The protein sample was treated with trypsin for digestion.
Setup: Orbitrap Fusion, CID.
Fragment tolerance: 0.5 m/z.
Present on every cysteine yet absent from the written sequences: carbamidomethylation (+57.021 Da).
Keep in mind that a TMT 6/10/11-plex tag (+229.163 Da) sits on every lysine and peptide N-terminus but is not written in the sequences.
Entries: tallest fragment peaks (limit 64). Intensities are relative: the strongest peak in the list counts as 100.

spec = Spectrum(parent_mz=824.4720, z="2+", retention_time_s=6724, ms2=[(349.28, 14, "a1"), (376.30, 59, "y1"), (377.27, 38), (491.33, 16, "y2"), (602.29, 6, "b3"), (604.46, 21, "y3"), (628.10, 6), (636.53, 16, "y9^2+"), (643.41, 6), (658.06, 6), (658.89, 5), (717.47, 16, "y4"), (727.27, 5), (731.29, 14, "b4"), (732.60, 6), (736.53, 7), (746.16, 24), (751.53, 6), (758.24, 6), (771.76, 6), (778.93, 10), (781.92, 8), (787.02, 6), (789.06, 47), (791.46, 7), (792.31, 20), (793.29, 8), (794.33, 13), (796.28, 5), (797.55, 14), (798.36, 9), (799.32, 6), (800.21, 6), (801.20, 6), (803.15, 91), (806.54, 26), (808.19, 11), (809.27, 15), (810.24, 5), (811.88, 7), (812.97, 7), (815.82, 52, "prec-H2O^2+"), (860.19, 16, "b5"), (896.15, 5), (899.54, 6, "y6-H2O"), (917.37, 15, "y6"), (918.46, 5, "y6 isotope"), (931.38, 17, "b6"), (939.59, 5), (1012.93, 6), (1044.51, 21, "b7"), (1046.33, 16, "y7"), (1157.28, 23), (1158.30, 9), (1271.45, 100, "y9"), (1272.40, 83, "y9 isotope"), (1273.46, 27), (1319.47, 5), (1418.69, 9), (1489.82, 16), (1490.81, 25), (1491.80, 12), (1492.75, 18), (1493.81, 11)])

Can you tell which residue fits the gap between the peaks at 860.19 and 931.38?
The gap comes to 71.19. The residue that fits is alanine (A), residue mass 71.04.

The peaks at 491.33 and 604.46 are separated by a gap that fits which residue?
Taking the difference yields 113.13, in agreement with leucine or isoleucine (L/I), residue mass 113.08.

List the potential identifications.
FPQEEAIIDK
Probability correct: 99%

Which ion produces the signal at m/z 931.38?
The ion b6 accounts for m/z 931.38: the first 6 residues (FPQEEA), charge 1+.

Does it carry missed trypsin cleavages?
No missed cleavages.

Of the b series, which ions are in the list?
b3, b4, b5, b6 and b7.

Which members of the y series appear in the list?
y1, y2, y3, y4, y6, y7 and y9.